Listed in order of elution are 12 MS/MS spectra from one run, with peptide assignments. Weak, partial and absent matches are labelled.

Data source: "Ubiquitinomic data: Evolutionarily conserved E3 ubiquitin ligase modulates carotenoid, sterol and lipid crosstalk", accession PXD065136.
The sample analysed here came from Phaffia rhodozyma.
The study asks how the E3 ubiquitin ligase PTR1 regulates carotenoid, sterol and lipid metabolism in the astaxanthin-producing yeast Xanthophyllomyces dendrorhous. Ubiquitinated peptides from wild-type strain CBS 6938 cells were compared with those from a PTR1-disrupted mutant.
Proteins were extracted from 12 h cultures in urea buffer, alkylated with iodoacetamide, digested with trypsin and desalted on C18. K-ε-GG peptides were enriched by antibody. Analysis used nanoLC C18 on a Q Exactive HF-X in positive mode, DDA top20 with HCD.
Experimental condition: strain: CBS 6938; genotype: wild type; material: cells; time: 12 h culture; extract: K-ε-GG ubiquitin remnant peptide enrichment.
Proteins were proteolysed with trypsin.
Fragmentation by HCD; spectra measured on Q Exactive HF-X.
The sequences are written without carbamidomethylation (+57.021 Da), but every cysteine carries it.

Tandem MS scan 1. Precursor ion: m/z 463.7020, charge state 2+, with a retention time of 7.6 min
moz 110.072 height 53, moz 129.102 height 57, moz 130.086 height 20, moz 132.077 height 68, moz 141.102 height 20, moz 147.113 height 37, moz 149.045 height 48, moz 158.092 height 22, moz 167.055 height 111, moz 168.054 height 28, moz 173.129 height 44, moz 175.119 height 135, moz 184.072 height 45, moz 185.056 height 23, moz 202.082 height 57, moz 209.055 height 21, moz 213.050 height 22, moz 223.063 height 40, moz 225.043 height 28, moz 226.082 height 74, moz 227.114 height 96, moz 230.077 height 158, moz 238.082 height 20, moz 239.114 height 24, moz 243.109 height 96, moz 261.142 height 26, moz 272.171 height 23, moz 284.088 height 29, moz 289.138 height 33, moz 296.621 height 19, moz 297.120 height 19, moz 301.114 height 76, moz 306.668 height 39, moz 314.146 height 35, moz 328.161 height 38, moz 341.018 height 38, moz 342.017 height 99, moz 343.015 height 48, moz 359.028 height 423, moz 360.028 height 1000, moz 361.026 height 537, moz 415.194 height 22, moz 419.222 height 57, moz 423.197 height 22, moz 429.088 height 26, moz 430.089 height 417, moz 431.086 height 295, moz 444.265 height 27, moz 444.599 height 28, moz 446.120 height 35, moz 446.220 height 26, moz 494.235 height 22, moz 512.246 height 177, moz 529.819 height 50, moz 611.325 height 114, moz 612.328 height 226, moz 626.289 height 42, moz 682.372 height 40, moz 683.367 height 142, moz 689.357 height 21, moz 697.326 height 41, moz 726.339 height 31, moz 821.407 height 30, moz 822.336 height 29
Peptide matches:
  NDANPSTHA (90%)
Elemental formula: C36H55N13O16 | Intensity explained: 14% | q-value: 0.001 | Protein match: Aconitate hydratase, mitochondrial (A0A0F7SWH2) | Species: Phaffia rhodozyma | Observed mass: 925.389 Da
Peak annotations: {"110.072": "Imm-H", "202.082": "a2", "213.050": "b2-NH3", "227.114": "y2", "230.077": "b2", "284.088": "b3-NH3", "301.114": "b3", "328.161": "y3", "415.194": "y4", "494.235": "y5-H2O", "512.246": "y5", "626.289": "y6", "697.326": "y7"}

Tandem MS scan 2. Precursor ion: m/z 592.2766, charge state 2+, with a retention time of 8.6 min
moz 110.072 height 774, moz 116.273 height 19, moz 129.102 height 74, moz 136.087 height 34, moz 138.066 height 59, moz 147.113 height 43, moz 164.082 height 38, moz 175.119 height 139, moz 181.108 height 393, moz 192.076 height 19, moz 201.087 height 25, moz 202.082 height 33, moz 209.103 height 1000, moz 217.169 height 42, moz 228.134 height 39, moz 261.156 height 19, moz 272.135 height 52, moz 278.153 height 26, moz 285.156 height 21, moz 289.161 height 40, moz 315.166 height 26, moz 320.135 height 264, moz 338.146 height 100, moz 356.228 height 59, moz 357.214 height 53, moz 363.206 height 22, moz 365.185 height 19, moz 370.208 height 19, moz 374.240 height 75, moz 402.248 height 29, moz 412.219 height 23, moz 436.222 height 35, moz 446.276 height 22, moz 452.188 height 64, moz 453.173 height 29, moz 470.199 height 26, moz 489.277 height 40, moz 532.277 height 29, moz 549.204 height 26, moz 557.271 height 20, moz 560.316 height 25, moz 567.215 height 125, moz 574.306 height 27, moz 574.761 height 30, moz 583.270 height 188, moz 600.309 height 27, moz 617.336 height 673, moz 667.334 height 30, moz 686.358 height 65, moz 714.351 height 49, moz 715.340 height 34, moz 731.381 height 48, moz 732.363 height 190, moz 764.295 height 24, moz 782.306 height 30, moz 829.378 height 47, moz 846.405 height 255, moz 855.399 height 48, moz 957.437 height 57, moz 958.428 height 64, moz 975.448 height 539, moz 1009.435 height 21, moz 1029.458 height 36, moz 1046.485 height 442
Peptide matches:
  HAENN(deam)GASINR (99%)
Elemental formula: C46H74N18O19 | Intensity explained: 84% | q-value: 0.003 | Protein match: 60s ribosomal protein l3 (A0A0F7SSD0) | Species: Phaffia rhodozyma | Observed mass: 1182.539 Da
Peak annotations: {"110.072": "Imm-H", "175.119": "y1", "181.108": "a2", "201.087": "internal AE", "209.103": "b2", "228.134": "internal IN", "272.135": "y2-NH3", "289.161": "y2", "315.166": "internal SIN", "320.135": "b3-H2O", "338.146": "b3", "402.248": "y3", "452.188": "b4", "489.277": "y4", "549.204": "b5-H2O", "560.316": "y5", "567.215": "b5", "583.270": "p-H2O++", "600.309": "y6-NH3", "617.336": "y6", "714.351": "y7-H2O", "715.340": "y7-NH3", "732.363": "y7", "764.295": "b8-H2O", "782.306": "b8", "829.378": "y8-NH3", "846.405": "y8", "957.437": "y9-H2O", "958.428": "y9-NH3", "975.448": "y9", "1009.435": "b10", "1029.458": "y10-NH3", "1046.485": "y10"}

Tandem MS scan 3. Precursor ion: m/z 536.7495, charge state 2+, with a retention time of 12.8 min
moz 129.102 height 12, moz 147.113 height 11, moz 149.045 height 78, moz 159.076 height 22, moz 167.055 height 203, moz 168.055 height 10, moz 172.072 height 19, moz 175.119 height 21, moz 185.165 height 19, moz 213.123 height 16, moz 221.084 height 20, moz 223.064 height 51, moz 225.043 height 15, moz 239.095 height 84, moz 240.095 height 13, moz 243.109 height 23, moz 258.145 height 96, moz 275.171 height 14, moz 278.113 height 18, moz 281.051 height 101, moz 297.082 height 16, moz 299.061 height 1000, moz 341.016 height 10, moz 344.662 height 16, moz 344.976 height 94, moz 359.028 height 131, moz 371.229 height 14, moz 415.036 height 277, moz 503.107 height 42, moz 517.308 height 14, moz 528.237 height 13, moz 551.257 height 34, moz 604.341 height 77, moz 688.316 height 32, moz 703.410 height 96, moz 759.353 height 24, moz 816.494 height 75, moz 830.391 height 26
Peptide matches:
  NGAAAHGGFDR (90%)
Elemental formula: C44H65N17O15 | Intensity explained: 7% | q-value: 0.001 | Protein match: STM1-like N-terminal domain-containing protein (A0A0F7SWX1) | Species: Phaffia rhodozyma | Observed mass: 1071.484 Da
Peak annotations: {"172.072": "b2", "175.119": "y1", "243.109": "b3", "344.662": "y6++", "528.237": "p-NH3++", "551.257": "y5", "688.316": "y6", "759.353": "y7", "830.391": "y8"}

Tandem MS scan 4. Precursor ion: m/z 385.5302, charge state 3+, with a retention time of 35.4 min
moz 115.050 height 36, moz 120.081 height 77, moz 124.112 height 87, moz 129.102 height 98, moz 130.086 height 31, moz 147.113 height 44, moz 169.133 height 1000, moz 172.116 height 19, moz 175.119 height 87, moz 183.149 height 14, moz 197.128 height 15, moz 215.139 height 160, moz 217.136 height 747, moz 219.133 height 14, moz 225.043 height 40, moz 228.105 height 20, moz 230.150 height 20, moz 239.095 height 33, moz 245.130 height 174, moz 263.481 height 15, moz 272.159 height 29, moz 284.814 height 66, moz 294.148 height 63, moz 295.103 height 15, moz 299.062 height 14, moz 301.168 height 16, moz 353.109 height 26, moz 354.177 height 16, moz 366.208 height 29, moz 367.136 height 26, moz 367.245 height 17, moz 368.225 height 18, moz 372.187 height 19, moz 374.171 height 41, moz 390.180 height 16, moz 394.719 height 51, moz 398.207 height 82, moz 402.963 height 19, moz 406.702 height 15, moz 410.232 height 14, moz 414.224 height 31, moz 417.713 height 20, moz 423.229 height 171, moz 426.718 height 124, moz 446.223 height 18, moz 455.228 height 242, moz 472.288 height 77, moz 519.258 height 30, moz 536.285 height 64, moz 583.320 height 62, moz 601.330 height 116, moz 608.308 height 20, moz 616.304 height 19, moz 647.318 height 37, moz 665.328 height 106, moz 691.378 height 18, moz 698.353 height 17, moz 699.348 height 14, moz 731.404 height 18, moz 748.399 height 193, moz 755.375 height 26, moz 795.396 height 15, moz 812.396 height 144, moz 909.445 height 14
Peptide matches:
  LMPFEK(gg)M(ox)K picked at isotope +1 (99%)
Elemental formula: C51H84N12O14S2 | Intensity explained: 52% | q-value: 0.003 | Protein match: Thioredoxin binding protein TBP-2/VDUP1 (A0A0F7SEU7) | Species: Phaffia rhodozyma | Observed mass: 1153.569 Da (M+1 peak)
Peak annotations: {"120.081": "Imm-F", "129.102": "y1-H2O", "130.086": "y1-NH3", "147.113": "y1", "217.136": "a2", "230.150": "y2-CH4SO", "245.130": "b2", "294.148": "y2", "374.171": "internal PFE", "406.702": "y5++", "423.229": "y6-CH4SO++", "446.223": "y6-H2O++", "455.228": "y6++", "472.288": "y3-CH4SO", "519.258": "y3-NH3", "536.285": "y3", "601.330": "y4-CH4SO", "616.304": "internal PFEK(gg)", "647.318": "y4-H2O", "665.328": "y4", "748.399": "y5-CH4SO", "812.396": "y5", "909.445": "y6"}

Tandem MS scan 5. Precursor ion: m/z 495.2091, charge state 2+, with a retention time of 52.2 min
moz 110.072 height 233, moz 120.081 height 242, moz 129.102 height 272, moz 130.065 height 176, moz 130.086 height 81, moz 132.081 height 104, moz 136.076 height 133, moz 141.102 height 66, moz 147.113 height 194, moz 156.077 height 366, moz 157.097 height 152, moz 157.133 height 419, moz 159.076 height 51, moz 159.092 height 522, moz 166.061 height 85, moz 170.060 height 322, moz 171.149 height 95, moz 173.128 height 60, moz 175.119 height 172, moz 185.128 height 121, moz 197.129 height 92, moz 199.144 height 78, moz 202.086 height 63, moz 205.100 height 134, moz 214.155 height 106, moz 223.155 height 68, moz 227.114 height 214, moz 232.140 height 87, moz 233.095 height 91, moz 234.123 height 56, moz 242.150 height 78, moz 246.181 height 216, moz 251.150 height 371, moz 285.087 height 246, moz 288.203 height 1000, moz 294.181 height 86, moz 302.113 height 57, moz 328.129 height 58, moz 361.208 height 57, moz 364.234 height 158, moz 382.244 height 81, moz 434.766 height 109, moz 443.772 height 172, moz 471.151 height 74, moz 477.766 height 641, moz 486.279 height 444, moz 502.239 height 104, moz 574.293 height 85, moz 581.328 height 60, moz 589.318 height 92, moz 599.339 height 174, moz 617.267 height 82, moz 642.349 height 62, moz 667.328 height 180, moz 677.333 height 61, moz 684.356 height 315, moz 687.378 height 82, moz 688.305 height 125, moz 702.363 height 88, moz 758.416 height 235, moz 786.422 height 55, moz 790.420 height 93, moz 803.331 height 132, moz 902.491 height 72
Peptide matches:
  WDADFQAH (95%)
Elemental formula: C45H56N12O14 | Intensity explained: 19% | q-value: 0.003 | Protein match: ATP synthase subunit alpha (A0A0F7SX45) | Species: Phaffia rhodozyma | Observed mass: 988.404 Da
Peak annotations: {"110.072": "Imm-H", "120.081": "Imm-F", "156.077": "y1", "159.092": "Imm-W", "227.114": "y2", "302.113": "b2", "502.239": "y4", "617.267": "y5", "688.305": "y6", "803.331": "y7"}

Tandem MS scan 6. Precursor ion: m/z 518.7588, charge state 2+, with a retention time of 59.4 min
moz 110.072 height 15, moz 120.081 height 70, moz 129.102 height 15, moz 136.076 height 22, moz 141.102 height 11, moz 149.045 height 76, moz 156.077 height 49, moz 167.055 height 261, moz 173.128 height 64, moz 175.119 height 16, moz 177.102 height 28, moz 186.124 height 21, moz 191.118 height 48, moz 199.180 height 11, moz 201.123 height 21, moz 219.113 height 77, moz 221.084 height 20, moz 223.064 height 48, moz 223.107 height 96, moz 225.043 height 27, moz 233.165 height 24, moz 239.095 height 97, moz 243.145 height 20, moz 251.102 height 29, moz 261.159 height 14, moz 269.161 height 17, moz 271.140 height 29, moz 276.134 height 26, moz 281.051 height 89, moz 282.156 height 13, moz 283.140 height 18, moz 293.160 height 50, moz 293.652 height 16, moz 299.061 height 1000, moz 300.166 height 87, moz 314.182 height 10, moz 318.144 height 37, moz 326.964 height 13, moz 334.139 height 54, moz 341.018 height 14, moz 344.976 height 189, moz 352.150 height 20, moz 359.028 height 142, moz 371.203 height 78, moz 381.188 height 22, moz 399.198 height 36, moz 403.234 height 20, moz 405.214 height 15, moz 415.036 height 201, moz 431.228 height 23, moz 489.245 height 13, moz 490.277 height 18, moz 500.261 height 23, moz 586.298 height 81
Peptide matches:
  SYTVPGYLH (80%)
Observed mass: 1035.503 Da
Peak annotations: {"110.072": "Imm-H", "136.076": "Imm-Y", "156.077": "y1", "223.107": "a2", "251.102": "b2", "269.161": "y2", "293.652": "y5++", "334.139": "b3-H2O", "352.150": "b3", "489.245": "y4", "586.298": "y5"}

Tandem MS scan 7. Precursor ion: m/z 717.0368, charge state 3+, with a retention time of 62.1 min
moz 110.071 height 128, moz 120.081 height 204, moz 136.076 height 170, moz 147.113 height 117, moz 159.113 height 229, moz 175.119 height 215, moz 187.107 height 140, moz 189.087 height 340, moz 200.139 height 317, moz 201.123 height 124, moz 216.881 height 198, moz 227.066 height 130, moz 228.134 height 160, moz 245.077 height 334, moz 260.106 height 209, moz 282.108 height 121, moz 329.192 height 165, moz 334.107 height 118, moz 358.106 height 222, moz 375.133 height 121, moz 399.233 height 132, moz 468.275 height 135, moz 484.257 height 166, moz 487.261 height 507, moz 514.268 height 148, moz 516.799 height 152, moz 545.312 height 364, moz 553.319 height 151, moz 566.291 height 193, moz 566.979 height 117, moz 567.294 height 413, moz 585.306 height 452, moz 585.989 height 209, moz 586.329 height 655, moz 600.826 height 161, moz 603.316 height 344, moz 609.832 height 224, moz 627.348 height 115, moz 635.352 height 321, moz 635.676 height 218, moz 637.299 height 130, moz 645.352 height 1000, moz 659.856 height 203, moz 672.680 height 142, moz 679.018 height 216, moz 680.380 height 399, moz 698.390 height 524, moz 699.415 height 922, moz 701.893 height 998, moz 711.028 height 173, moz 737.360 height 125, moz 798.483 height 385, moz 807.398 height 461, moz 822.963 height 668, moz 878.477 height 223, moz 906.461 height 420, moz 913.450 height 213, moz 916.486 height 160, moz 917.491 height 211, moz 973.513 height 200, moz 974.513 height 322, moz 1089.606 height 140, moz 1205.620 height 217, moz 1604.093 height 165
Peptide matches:
  EDMQK(gg)LAEGPHVIVGTPGR picked at isotope +1 (99%)
Elemental formula: C91H150N28O30S | Intensity explained: 47% | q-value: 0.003 | Protein match: ATP-dependent RNA helicase eIF4A (A0A0F7SUW9) | Species: Phaffia rhodozyma | Observed mass: 2148.089 Da (M+1 peak)
Peak annotations: {"110.071": "Imm-H", "175.119": "y1", "227.066": "b2-H2O", "245.077": "b2", "260.106": "internal MQ", "329.192": "y3", "358.106": "b3-H2O", "375.133": "internal DMQ", "468.275": "y9++", "487.261": "y5", "516.799": "y10++", "545.312": "y11++", "586.329": "y6", "600.826": "y12-H2O++", "609.832": "y12++", "645.352": "y13++", "699.415": "y7", "701.893": "y14++", "711.028": "p-NH3+++", "798.483": "y8", "822.963": "y15++", "878.477": "y16-NH3++", "1089.606": "y11"}

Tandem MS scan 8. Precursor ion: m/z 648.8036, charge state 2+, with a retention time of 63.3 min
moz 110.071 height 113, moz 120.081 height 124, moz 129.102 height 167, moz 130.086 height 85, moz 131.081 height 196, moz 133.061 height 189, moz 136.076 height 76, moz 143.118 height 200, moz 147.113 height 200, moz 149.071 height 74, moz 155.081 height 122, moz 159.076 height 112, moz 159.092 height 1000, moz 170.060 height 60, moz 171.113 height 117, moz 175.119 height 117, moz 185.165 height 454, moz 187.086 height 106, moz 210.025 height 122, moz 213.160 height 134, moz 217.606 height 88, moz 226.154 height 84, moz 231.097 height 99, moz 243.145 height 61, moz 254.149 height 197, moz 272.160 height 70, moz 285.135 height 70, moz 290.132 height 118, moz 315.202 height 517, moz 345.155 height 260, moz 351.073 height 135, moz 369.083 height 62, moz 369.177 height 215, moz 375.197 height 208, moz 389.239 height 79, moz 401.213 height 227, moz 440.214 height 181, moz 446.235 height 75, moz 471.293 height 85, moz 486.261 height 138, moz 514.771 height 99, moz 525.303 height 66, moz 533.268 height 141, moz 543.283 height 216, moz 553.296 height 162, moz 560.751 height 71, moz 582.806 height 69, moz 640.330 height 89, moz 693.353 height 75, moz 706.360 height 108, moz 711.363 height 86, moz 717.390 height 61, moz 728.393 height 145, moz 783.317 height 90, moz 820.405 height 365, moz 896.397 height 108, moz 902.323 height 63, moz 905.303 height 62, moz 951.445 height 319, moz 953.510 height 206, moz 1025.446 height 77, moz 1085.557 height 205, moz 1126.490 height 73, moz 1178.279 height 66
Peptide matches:
  SAWMNTSELEK picked at isotope +1 (99%)
Elemental formula: C55H86N14O20S | Intensity explained: 30% | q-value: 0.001 | Protein match: F-box domain (A0A0F7SEW0) | Species: Phaffia rhodozyma | Observed mass: 1295.593 Da (M+1 peak)
Peak annotations: {"129.102": "y1-H2O", "130.086": "y1-NH3", "131.081": "a2", "147.113": "y1", "159.076": "b2", "159.092": "Imm-W", "345.155": "b3", "389.239": "y3", "560.751": "y9-NH3++", "706.360": "y6", "820.405": "y7", "951.445": "y8"}

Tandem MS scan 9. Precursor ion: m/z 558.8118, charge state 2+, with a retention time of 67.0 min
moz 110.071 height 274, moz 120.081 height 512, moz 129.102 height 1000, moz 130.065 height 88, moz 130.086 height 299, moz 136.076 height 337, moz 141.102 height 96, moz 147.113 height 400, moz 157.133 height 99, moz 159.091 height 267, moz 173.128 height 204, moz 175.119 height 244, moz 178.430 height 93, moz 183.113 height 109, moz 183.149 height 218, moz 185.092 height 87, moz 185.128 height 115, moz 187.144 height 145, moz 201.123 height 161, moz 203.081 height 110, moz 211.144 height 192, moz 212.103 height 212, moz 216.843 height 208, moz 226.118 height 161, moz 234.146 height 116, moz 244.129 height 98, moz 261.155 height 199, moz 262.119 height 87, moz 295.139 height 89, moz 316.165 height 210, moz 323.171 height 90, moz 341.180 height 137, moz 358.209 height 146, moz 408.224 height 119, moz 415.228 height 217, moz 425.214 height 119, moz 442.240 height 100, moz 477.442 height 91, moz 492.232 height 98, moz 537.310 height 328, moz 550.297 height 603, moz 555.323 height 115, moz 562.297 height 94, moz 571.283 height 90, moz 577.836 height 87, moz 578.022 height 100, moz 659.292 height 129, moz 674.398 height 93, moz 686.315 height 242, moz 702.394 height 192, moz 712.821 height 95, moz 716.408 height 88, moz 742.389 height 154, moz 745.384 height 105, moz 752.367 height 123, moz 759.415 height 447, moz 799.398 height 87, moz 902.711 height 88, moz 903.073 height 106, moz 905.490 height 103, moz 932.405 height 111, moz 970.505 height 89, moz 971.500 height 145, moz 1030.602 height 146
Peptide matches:
  (carb)-RIEIFGPNK (85%)
Elemental formula: C50H81N15O14 | Intensity explained: 46% | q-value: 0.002 | Observed mass: 1115.609 Da
Peak annotations: {"120.081": "Imm-F", "129.102": "y1-H2O", "130.086": "y1-NH3", "147.113": "y1", "244.129": "y2-NH3", "261.155": "y2", "341.180": "y3-NH3", "358.209": "y3", "415.228": "y4", "425.214": "b3-NH3", "442.240": "b3", "537.310": "b4-H2O", "550.297": "p-NH3++", "555.323": "b4", "562.297": "y5", "674.398": "a5", "702.394": "b5", "742.389": "b6-NH3", "759.415": "b6", "970.505": "b8"}

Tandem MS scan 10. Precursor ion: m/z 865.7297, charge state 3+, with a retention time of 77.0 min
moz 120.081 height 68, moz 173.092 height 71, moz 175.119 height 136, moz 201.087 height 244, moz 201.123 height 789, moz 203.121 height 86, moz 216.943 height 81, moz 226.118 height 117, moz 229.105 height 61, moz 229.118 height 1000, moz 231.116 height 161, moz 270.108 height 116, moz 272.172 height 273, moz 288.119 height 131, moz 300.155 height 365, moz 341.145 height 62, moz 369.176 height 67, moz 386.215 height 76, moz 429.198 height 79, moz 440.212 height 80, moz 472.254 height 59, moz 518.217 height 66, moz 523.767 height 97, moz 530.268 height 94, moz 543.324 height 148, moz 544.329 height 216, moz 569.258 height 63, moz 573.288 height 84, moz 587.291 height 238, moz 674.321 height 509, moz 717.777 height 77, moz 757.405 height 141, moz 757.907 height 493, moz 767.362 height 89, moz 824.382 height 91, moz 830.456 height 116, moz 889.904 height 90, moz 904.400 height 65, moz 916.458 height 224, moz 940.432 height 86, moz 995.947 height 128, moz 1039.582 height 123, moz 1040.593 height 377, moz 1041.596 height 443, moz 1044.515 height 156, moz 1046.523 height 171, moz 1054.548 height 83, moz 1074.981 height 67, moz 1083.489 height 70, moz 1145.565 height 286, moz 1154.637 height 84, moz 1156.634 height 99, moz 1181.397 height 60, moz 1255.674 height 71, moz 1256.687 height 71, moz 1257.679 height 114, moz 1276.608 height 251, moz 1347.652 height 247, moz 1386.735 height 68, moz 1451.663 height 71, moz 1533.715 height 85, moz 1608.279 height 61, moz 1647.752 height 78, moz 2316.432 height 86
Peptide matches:
  DLAESAQTMNWAMTQK(gg)SGGSNPR picked at isotope +1 (99%)
Elemental formula: C105H168N34O39S2 | Intensity explained: 59% | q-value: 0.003 | Protein match: Eukaryotic translation initiation factor 3 subunit E (INT6, A0A0F7SUJ9) | Species: Phaffia rhodozyma | Observed mass: 2594.167 Da (M+1 peak)
Peak annotations: {"173.092": "internal AE-CO", "175.119": "y1", "201.087": "internal AE", "201.123": "a2", "229.118": "b2", "270.108": "internal AES-H2O", "272.172": "y2", "288.119": "internal AES", "300.155": "b3", "386.215": "y3", "429.198": "b4", "472.254": "internal TQK(gg)", "530.268": "y5", "569.258": "b6-H2O", "573.288": "y10++", "587.291": "y6", "674.321": "y7", "767.362": "y13++", "824.382": "y14++", "889.904": "y15++", "916.458": "y8", "940.432": "y16++", "1044.515": "y9", "1074.981": "y19-NH3++", "1083.489": "y19++", "1145.565": "y10", "1276.608": "y11", "1347.652": "y12", "1533.715": "y13", "1647.752": "y14"}

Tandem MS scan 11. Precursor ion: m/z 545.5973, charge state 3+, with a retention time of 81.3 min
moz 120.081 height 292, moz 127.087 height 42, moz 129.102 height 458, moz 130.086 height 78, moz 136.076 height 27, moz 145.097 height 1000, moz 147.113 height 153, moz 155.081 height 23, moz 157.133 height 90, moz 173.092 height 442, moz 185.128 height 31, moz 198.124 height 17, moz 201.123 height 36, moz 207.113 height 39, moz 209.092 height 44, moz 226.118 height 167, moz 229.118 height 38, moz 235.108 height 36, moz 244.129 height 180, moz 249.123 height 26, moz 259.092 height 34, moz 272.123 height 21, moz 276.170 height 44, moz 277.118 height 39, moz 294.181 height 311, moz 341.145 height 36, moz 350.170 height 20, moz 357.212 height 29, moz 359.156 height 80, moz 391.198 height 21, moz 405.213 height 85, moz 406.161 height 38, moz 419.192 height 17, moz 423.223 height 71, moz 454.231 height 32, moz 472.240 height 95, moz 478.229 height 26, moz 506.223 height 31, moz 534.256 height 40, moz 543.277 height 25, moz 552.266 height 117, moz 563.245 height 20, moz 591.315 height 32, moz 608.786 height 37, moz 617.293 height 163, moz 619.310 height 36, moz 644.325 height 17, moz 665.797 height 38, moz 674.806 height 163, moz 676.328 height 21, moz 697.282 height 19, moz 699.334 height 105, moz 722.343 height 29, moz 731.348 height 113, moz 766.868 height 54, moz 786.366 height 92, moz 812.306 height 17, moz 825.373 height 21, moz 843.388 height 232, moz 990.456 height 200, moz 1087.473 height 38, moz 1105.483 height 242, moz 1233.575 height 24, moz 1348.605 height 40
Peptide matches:
  TAIDKDFGSFEEFK picked at isotope +1 (99%)
Elemental formula: C75H108N16O25 | Intensity explained: 90% | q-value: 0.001 | Protein match: Superoxide dismutase (A0A0F7SJJ7) | Species: Phaffia rhodozyma | Observed mass: 1633.770 Da (M+1 peak)
Peak annotations: {"120.081": "Imm-F", "129.102": "y1-H2O", "130.086": "y1-NH3", "145.097": "a2", "147.113": "y1", "155.081": "b2-H2O", "157.133": "internal AI-CO", "173.092": "b2", "185.128": "internal AI", "201.123": "internal ID-CO", "207.113": "internal SF-CO", "229.118": "internal ID", "235.108": "internal SF", "244.129": "internal DK", "249.123": "internal FE-CO", "259.092": "internal EE", "276.170": "y2-H2O", "277.118": "internal FE", "294.181": "y2", "350.170": "y5++", "357.212": "internal IDK", "359.156": "internal DKD", "391.198": "internal KDF", "405.213": "y3-H2O", "406.161": "internal FEE", "423.223": "y3", "472.240": "internal IDKD", "506.223": "internal DKDF", "534.256": "y4-H2O", "552.266": "y4", "608.786": "y10-NH3++", "617.293": "y10++", "644.325": "b6", "665.797": "y11-H2O++", "674.806": "y11++", "699.334": "y5", "722.343": "y12-H2O++", "731.348": "y12++", "766.868": "y13++", "786.366": "y6", "825.373": "y7-H2O", "843.388": "y7", "990.456": "y8", "1087.473": "y9-H2O", "1105.483": "y9", "1233.575": "y10", "1348.605": "y11"}

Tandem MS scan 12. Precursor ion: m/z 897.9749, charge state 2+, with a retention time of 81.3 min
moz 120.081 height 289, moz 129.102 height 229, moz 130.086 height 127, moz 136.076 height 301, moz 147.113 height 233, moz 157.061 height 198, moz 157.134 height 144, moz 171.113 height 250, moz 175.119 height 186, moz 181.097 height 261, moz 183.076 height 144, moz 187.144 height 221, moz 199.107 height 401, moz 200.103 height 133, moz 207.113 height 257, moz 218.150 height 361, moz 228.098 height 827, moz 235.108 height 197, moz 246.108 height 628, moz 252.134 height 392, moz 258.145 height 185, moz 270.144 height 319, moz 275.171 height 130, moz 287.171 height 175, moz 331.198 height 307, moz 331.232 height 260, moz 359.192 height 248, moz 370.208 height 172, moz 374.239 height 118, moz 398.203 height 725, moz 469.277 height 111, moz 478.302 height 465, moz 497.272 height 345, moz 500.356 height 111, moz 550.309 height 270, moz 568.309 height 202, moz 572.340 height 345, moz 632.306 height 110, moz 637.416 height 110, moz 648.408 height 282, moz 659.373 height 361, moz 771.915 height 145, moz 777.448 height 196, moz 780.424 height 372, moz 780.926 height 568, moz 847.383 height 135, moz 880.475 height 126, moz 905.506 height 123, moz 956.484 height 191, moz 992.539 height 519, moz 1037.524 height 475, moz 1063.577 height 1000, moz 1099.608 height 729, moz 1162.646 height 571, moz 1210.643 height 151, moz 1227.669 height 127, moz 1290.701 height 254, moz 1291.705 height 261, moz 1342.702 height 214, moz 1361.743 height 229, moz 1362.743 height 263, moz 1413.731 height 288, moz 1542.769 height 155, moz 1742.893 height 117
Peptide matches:
  YAPTAQVASQEGIFLAK picked at isotope +1 (99%)
Elemental formula: C82H128N20O25 | Intensity explained: 54% | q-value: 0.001 | Protein match: NADH:ubiquinone reductase (non-electrogenic) (A0A0F7SUR1) | Species: Phaffia rhodozyma | Observed mass: 1793.935 Da (M+1 peak)
Peak annotations: {"120.081": "Imm-F", "129.102": "y1-H2O", "130.086": "y1-NH3", "136.076": "Imm-Y", "147.113": "y1", "207.113": "a2", "218.150": "y2", "235.108": "b2", "252.134": "internal APT-H2O", "258.145": "internal VAS", "270.144": "internal APT", "331.232": "y3", "370.208": "internal AQVA", "398.203": "internal PTAQ", "478.302": "y4", "497.272": "internal PTAQV", "568.309": "internal PTAQVA", "632.306": "b6", "648.408": "y6", "771.915": "y15-NH3++", "777.448": "y7", "780.424": "y15++", "780.926": "y15++ isotope", "905.506": "y8", "992.539": "y9", "1063.577": "y10", "1162.646": "y11", "1290.701": "y12", "1291.705": "y12 isotope", "1361.743": "y13", "1362.743": "y13 isotope"}